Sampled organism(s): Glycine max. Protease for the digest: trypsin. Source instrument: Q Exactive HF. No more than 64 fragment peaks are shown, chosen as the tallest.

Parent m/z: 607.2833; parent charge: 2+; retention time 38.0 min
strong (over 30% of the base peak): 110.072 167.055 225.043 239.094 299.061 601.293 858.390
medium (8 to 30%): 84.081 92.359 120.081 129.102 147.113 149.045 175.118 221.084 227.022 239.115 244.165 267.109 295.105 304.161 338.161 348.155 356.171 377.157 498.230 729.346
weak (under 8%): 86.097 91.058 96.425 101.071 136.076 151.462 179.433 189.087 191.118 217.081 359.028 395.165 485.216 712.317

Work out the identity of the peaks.
101.071 = immonium Q; 110.072 = immonium H; 120.081 = immonium F; 175.118 = y1; 191.118 = a2; 239.115 = internal HE-CO; 267.109 = internal HE; 304.161 = y2; 338.161 = b3-H2O; 356.171 = b3; 377.157 = internal HEQ-H2O; 395.165 = internal HEQ; 485.216 = b4; 498.230 = y8^2; 601.293 = y5; 729.346 = y6; 858.390 = y7

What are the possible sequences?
{"AFHEQPAEER": "99%"}